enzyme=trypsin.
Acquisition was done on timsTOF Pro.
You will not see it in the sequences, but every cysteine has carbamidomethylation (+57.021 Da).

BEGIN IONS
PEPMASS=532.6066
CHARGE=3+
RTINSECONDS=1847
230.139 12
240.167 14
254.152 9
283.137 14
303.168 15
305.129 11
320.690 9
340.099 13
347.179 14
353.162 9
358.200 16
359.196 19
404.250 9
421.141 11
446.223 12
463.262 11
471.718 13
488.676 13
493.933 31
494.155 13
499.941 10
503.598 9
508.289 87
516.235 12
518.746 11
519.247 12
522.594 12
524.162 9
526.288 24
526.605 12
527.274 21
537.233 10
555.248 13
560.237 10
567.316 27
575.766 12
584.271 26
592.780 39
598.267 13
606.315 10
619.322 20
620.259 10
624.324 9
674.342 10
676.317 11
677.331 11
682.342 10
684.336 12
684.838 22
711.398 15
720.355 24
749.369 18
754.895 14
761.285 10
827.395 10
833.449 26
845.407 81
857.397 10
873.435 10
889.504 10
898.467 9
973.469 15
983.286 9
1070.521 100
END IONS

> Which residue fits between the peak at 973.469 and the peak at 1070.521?
Gap 97.052: proline (P), residue mass 97.053.

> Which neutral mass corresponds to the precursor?
(m/z − 1.00728) × 3 = 1594.798 Da.

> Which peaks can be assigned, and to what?
y8 at 1070.52, b5-H2O at 508.29, y6 at 845.41, y9++ at 592.78, y4 at 567.32, y9-NH3++ at 584.27, b5 at 526.29, y11++ at 684.84, y7 at 973.47, precursor-H2O+++ at 526.61, y11-NH3++ at 676.32, y5 at 682.34, y6-H2O at 827.40, b6-NH3 at 606.32, y3 at 404.25

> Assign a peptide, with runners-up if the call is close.
QVALNPQYDYEKK [99%]